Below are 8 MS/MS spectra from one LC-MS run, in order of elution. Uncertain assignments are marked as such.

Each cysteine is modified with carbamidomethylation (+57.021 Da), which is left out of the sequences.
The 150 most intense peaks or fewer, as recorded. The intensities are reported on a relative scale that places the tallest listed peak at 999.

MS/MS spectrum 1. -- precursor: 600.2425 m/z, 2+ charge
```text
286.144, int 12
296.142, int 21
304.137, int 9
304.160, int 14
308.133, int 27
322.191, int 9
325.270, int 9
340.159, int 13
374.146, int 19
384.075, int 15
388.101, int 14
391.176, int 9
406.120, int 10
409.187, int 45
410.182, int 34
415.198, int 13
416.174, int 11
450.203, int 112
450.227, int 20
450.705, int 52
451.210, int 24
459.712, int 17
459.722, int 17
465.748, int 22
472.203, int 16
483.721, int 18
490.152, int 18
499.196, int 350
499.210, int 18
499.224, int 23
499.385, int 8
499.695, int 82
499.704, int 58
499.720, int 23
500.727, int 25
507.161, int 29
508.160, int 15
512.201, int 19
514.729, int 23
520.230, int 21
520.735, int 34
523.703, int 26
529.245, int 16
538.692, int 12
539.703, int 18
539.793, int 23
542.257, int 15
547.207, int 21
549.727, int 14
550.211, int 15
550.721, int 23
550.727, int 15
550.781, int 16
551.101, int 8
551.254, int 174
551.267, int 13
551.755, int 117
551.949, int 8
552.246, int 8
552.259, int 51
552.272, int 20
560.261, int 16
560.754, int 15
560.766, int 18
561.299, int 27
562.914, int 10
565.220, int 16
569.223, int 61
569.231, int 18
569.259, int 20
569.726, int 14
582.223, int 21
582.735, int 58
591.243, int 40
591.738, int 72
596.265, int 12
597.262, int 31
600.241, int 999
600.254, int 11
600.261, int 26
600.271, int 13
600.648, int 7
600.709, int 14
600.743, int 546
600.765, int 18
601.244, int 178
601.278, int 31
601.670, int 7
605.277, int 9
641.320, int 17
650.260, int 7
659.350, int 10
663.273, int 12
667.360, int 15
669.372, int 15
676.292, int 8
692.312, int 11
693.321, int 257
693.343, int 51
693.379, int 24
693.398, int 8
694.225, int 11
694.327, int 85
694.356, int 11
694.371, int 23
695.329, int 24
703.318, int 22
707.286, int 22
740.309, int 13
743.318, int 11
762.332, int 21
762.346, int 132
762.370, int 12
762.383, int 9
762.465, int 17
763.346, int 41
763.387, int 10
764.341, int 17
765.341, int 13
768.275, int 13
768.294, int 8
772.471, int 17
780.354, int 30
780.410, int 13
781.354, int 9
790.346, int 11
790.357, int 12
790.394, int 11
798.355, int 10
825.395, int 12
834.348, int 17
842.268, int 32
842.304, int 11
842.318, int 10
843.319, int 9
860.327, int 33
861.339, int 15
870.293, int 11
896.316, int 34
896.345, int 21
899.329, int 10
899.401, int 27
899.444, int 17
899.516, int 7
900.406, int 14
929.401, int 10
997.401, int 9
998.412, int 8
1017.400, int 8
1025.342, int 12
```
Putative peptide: TTHS(ph)PYEER
Reliability: 0.99
Chemical formula: C47H71N14O21P; Calculated monoisotopic mass: 1198.4656 Da; Neutral mass: 1198.470 Da
What each peak is: y2 = 304.160 | b3 = 340.159 | b4-98 = 409.187 | y3-18 = 415.198 | y3-17 = 416.174 | y7-98^2 = 450.203 | y7-98^2 isotope = 450.705 | y7-98^2 2nd isotope = 451.210 | y7^2 = 499.196 | y8-98^2 = 500.727 | b4 = 507.161 | b4 isotope = 508.160 | y8^2 = 549.727 | precursor-98^2 = 551.254 | precursor-98^2 isotope = 551.755 | precursor-98^2 2nd isotope = 552.259 | precursor-18^2 = 591.243 | precursor-17^2 = 591.738 | y4 = 596.265 | precursor^2 = 600.241 | y5-17 = 676.292 | y5 = 693.321 | y6-98 = 762.346 | b7-98 = 798.355 | y6-18 = 842.304 | y6 = 860.327 | b7 = 896.316 | y7-98 = 899.401 | y7-98 isotope = 900.406 | b8 = 1025.342

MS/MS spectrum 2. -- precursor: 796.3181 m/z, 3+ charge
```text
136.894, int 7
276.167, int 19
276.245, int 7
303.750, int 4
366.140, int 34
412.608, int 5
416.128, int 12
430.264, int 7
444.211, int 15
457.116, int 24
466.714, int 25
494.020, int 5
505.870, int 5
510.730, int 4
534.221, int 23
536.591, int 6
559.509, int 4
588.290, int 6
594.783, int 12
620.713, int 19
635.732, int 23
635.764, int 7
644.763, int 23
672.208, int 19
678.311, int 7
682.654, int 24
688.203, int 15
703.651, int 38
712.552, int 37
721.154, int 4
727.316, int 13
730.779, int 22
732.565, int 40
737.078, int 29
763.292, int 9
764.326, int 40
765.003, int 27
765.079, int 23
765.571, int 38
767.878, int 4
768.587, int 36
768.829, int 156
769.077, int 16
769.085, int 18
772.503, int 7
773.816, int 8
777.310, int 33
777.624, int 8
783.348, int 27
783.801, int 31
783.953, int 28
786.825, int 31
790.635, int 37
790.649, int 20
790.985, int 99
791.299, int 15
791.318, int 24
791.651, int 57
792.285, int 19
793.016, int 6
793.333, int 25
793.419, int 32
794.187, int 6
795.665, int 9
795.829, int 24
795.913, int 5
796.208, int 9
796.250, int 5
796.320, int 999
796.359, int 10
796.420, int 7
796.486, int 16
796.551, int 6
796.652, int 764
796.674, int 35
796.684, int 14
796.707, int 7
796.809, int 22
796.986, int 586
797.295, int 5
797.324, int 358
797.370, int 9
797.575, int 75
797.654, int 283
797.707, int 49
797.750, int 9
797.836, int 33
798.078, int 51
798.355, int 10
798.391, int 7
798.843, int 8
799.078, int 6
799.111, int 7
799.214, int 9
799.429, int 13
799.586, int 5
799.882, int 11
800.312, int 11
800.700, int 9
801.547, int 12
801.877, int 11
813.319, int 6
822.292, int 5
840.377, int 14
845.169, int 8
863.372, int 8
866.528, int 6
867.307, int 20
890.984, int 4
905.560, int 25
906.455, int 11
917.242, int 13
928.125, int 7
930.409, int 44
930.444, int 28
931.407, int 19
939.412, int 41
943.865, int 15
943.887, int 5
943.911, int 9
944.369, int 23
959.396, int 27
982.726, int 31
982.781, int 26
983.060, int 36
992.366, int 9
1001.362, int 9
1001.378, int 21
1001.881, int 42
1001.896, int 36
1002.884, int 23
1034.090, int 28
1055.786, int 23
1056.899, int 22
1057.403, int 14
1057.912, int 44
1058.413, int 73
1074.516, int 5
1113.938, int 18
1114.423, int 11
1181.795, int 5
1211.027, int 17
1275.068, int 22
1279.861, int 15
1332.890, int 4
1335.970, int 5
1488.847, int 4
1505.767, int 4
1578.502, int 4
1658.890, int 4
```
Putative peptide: GSQIDSHSSNSNY(ph)HDSWETR
Reliability: 0.85
Chemical formula: C94H136N31O41P; Calculated monoisotopic mass: 2385.9248 Da; Neutral mass: 2385.932 Da
What each peak is: y2 = 276.167 | y9-17^2 = 635.732 | y5 = 678.311 | y19^3 = 777.310 | precursor-17^3 = 790.635 | y6 = 793.333 | precursor^3 = 796.320 | y7 = 930.409 | y7 isotope = 931.407 | y15^2 = 943.865 | y15^2 isotope = 944.369 | y16-18^2 = 992.366 | y16^2 = 1001.378 | y16^2 isotope = 1001.881 | y17^2 = 1057.912 | y17^2 isotope = 1058.413

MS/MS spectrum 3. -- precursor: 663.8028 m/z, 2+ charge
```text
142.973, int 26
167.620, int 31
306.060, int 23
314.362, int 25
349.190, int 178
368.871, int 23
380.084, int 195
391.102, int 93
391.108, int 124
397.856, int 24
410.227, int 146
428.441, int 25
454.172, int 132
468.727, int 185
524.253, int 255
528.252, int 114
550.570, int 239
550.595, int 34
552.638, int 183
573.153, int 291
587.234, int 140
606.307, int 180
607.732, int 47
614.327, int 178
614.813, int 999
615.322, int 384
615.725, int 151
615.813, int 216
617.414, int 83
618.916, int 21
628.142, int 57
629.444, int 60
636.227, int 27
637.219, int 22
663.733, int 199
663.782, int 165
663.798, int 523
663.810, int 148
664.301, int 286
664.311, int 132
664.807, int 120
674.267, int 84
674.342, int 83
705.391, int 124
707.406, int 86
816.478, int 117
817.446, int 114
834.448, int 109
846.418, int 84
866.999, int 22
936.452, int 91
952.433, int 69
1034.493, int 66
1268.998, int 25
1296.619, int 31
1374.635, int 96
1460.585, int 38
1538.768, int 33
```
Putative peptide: (pyro)-QTS(ph)IETDRVSK
Reliability: 0.50
Next best: (pyro)-QT(ph)SIETDRVSK (confidence 0.35)
Neutral mass: 1325.591 Da
What each peak is, assuming the first: b3 = 380.084 | precursor-98^2 = 614.813 | precursor^2 = 663.798 | precursor^2 isotope = 664.301 | precursor^2 2nd isotope = 664.807 | y6 = 705.391 | y7 = 834.448

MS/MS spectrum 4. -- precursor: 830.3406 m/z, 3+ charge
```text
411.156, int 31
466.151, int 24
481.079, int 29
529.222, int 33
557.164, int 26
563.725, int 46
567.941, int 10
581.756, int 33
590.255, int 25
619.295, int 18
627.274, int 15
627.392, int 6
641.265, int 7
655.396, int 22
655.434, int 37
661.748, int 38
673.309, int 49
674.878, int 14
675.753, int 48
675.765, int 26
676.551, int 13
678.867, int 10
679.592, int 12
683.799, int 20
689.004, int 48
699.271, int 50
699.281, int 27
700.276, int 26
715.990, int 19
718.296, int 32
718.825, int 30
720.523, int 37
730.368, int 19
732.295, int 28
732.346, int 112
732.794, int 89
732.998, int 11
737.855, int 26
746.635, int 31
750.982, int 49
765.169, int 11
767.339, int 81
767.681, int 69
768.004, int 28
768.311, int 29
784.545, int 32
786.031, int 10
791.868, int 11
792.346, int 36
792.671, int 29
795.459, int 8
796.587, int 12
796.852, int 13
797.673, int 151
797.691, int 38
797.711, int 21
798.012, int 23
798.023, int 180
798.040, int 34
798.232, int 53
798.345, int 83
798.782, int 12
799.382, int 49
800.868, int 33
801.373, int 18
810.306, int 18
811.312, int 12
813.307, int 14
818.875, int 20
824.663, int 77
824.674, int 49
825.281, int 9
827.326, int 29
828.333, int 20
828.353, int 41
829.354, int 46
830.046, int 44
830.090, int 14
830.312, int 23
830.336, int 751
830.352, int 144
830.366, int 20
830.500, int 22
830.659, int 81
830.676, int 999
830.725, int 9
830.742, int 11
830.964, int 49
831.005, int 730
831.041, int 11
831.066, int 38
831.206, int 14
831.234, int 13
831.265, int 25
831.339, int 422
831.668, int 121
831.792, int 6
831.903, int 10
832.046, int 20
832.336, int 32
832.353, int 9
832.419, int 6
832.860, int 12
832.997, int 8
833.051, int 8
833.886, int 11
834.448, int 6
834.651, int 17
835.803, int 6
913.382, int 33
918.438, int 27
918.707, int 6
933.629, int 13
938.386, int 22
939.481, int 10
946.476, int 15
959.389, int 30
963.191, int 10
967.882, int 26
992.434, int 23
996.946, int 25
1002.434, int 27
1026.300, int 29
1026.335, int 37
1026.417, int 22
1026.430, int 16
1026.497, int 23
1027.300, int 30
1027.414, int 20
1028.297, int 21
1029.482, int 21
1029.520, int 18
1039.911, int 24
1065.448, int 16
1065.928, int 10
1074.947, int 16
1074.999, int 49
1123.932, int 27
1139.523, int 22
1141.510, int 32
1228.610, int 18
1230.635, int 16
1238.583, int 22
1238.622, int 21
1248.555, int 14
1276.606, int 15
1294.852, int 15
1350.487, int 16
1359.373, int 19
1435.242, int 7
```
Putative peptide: (pyro)-QESCS(ph)PHHPQVLAQQGSGSS(ph)PK
Reliability: 0.40
Next best: (pyro)-QESCS(ph)PHHPQVLAQQGS(ph)GSSPK (confidence 0.30); (pyro)-QESCS(ph)PHHPQVLAQQGSGS(ph)SPK (confidence 0.15); (pyro)-QES(ph)CSPHHPQVLAQQGSGSS(ph)PK (confidence 0.05)
Neutral mass: 2488.000 Da
What each peak is, assuming the first: y3 = 411.156 | b5-98 = 557.164 | b11^2 = 675.753 | y7 = 699.271 | y7 isotope = 700.276 | b13-98^2 = 718.825 | b12^2 = 732.295 | y14^2 = 732.346 | y15-18^2 = 791.868 | y15-17^2 = 792.346 | precursor-98^3 = 797.673 | precursor-98^3 isotope = 798.012 | y15^2 = 800.868 | y15^2 isotope = 801.373 | y8-17 = 810.306 | y8-17 isotope = 811.312 | precursor-17^3 = 824.663 | y8 = 827.326 | y8 isotope = 828.333 | precursor^3 = 830.336 | b17-17^2 = 959.389 | b17^2 = 967.882 | y18-18^2 = 992.434 | b8 = 1026.300 | y10 = 1026.430 | b19^2 = 1039.911 | y11 = 1139.523 | y12 = 1238.583 | b11 = 1350.487

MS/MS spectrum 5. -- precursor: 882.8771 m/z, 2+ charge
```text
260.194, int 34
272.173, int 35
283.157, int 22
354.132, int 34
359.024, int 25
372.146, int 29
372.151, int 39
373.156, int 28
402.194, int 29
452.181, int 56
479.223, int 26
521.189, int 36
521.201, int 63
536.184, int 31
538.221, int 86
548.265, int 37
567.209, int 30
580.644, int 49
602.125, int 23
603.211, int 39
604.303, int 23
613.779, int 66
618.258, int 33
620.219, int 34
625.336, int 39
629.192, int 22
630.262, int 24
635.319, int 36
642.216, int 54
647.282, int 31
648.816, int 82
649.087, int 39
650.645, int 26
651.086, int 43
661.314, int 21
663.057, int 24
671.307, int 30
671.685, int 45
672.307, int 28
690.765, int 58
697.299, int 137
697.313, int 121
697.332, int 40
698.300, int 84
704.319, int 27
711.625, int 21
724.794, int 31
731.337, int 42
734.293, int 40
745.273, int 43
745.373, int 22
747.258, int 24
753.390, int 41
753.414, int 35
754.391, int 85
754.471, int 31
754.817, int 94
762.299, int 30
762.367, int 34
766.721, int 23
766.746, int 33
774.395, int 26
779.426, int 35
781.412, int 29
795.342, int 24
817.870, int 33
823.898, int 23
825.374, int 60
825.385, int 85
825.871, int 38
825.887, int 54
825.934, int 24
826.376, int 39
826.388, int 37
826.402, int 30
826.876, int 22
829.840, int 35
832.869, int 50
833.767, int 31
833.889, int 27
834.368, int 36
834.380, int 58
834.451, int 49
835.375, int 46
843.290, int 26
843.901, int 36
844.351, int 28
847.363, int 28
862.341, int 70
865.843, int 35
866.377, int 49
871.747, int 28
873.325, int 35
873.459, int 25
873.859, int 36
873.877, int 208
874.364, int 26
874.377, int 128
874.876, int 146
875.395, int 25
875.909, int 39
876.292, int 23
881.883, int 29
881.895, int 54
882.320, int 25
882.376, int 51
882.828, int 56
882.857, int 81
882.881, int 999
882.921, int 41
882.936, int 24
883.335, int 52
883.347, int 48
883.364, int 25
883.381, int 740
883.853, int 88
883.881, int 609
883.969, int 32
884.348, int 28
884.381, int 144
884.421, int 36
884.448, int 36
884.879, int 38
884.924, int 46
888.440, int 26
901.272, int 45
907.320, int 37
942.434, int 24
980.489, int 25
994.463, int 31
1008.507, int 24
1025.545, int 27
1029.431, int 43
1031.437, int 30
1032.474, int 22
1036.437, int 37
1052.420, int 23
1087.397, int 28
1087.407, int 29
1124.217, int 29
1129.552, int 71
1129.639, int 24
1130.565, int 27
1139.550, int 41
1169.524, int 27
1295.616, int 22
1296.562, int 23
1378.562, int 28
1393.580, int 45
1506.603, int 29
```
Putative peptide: QQDPS(ph)PGSNLGGGDDLK
Reliability: 0.90
Chemical formula: C68H110N21O32P; Calculated monoisotopic mass: 1763.7363 Da; Neutral mass: 1763.740 Da
What each peak is: y2 = 260.194 | b3 = 372.151 | b4-17 = 452.181 | b5-98 = 538.221 | y6 = 604.303 | y7 = 661.314 | y14^2 = 697.299 | y15^2 = 754.817 | y8 = 774.395 | precursor-98^2 = 833.889 | precursor-18^2 = 873.877 | precursor-18^2 isotope = 874.377 | precursor-18^2 2nd isotope = 874.876 | y9 = 888.440 | y11 = 1032.474 | b10-17 = 1087.407 | y12 = 1129.552 | y14-98 = 1295.616 | y13 = 1296.562 | y14 = 1393.580

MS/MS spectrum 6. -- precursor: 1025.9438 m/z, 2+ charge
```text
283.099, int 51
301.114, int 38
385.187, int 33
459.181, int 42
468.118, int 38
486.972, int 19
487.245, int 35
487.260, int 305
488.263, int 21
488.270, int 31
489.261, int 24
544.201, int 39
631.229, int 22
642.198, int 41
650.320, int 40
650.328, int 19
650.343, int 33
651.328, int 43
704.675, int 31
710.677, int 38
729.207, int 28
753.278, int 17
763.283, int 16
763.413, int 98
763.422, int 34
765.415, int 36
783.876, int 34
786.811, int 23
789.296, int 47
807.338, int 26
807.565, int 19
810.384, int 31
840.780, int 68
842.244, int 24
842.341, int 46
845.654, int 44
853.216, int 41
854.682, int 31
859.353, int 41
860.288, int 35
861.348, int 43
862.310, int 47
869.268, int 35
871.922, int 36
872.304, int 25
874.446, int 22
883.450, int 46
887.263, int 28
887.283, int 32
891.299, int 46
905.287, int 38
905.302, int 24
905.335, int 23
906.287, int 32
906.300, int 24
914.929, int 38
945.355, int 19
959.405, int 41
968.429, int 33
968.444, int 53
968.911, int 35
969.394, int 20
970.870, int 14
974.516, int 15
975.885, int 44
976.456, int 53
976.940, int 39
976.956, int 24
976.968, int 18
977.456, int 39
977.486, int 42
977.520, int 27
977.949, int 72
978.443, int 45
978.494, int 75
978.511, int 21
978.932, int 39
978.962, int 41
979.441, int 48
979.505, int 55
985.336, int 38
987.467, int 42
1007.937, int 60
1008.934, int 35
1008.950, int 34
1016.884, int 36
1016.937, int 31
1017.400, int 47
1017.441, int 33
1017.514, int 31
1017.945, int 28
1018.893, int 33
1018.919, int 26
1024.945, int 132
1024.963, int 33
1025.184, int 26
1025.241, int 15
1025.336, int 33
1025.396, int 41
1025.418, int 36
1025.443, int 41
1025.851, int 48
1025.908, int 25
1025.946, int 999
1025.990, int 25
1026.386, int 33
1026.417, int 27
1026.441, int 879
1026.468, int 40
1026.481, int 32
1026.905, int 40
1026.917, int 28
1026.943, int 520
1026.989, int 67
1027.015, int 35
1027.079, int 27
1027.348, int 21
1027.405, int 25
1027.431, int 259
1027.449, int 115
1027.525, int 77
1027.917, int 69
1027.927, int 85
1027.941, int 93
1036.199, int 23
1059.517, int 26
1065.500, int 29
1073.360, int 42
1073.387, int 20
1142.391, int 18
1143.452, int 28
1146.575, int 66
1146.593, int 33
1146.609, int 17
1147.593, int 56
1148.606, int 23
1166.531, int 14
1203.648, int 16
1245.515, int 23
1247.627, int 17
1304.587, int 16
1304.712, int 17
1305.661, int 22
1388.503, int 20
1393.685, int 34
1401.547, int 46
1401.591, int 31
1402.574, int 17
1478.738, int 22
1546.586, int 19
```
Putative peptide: SGSSSS(ph)SSGTPASQLYPQSR
Reliability: 0.20
Next best: SGSS(ph)SSSSGTPASQLYPQSR (confidence 0.20); SGS(ph)SSSSSGTPASQLYPQSR (confidence 0.15); SGSSS(ph)SSSGTPASQLYPQSR (confidence 0.10)
Neutral mass: 2049.873 Da
What each peak is, assuming the first: b4-18 = 301.114 | y4 = 487.260 | y4 isotope = 488.263 | y5 = 650.328 | b8-18 = 729.207 | y6 = 763.413 | y7-17 = 874.446 | b10-18 = 887.283 | b10 = 905.287 | b10 isotope = 906.287 | precursor-98^2 = 976.940 | y8 = 978.494 | precursor-18^2 = 1016.937 | precursor-18^2 isotope = 1017.441 | precursor-18^2 2nd isotope = 1017.945 | precursor^2 = 1025.946 | b12 = 1073.387 | b13-18 = 1142.391 | y10 = 1146.593 | y11 = 1247.627 | b15 = 1401.547 | y14 = 1478.738 | b16-18 = 1546.586

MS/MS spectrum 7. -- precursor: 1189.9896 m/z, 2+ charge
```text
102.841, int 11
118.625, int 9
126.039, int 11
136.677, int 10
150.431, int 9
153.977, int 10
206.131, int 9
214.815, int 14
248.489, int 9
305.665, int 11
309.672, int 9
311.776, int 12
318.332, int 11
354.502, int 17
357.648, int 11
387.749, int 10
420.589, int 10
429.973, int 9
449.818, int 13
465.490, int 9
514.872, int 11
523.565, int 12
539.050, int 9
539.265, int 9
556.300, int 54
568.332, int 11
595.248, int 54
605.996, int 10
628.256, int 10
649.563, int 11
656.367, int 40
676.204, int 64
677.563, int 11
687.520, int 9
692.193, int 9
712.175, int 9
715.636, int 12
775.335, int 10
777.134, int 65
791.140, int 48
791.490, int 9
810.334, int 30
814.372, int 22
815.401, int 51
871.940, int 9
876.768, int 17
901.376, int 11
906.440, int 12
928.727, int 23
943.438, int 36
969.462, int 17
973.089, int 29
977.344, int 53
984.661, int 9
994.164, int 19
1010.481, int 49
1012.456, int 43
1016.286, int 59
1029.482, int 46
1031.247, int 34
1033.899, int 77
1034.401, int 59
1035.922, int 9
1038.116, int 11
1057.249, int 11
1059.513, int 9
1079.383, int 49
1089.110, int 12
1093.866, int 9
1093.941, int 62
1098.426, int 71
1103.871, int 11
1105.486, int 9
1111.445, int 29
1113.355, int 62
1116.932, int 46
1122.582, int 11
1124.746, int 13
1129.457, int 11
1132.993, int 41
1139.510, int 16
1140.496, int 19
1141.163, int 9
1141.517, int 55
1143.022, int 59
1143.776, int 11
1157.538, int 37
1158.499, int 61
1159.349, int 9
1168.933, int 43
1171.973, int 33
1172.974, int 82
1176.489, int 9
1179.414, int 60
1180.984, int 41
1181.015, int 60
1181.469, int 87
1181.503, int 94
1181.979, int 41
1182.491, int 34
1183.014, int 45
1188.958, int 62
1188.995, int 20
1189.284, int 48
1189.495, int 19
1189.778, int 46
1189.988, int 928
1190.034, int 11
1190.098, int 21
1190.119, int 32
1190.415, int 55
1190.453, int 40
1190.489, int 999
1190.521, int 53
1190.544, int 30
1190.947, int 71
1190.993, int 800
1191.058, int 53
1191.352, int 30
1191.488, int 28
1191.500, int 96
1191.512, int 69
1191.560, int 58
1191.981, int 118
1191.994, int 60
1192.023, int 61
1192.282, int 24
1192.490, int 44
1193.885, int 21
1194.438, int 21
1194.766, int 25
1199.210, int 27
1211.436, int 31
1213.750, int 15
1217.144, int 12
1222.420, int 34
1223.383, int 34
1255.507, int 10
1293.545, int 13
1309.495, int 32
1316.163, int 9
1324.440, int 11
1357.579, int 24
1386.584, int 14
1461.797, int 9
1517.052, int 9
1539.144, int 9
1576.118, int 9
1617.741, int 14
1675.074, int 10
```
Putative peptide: IAELEEEQSQGSTTNS(ph)DWM(ox)K
Reliability: 0.65
Next best: IAELEEEQSQGSTT(ph)NSDWM(ox)K (confidence 0.10); IAELEEEQSQGS(ph)TTNSDWM(ox)K (confidence 0.05)
Neutral mass: 2377.965 Da
What each peak is, assuming the first: b5 = 556.300 | y4 = 595.248 | b7 = 814.372 | y7 = 977.344 | b9-17 = 1012.456 | b9 = 1029.482 | b10-18 = 1139.510 | b10-17 = 1140.496 | b10 = 1157.538 | precursor-18^2 = 1180.984 | precursor-17^2 = 1181.469 | precursor-17^2 isotope = 1181.979 | precursor^2 = 1189.988 | b15 = 1617.741

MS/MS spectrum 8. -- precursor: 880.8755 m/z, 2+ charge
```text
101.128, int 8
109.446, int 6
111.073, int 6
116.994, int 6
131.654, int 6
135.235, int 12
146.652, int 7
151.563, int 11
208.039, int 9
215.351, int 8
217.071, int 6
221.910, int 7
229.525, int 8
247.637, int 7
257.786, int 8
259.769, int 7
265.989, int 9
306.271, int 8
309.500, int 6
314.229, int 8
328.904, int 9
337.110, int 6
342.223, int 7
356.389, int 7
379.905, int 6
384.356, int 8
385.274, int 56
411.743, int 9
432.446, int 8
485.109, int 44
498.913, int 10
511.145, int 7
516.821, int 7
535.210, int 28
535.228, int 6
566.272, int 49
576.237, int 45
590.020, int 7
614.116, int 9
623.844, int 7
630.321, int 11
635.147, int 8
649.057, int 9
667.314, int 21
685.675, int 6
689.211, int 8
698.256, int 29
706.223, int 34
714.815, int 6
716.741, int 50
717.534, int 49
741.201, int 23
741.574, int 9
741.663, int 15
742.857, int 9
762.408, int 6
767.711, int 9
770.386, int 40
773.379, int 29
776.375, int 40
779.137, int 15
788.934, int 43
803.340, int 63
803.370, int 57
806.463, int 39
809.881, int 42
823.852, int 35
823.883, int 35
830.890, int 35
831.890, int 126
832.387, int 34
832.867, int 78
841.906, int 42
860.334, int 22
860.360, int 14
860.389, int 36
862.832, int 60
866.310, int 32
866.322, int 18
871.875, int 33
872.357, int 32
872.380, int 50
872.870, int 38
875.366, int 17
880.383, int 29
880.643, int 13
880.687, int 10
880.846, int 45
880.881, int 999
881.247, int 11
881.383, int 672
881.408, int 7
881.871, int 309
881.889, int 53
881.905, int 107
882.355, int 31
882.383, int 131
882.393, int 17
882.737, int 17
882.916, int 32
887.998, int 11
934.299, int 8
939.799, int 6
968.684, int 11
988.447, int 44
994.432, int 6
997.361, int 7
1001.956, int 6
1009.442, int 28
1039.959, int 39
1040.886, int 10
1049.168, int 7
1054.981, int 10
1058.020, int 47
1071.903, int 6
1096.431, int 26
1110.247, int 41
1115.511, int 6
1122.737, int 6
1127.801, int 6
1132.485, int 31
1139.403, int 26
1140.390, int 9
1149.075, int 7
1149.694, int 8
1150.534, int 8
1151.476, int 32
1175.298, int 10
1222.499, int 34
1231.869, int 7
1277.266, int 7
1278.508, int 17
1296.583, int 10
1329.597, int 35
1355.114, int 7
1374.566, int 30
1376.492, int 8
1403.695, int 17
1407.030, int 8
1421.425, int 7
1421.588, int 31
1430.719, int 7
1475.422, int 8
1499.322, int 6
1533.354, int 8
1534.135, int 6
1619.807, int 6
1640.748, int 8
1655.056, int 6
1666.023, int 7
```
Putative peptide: DCRS(ph)PGLLDTT(ph)PIR
Reliability: 0.50
Next best: DCRS(ph)PGLLDT(ph)TPIR (confidence 0.40)
Neutral mass: 1759.736 Da
What each peak is, assuming the first: y4 = 566.272 | y5 = 667.314 | precursor-98^2 = 831.890 | precursor-98^2 isotope = 832.387 | b7 = 866.322 | precursor-18^2 = 871.875 | precursor-17^2 = 872.357 | precursor-18^2 isotope = 872.380 | precursor^2 = 880.881 | precursor^2 isotope = 881.383 | precursor^2 2nd isotope = 881.889 | b11-98 = 1278.508 | y11 = 1329.597 | b11 = 1376.492

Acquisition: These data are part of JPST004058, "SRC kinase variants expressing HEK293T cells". The sample material stems from Homo sapiens. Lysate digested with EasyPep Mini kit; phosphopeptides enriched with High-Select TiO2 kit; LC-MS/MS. Protein digestion was performed with trypsin.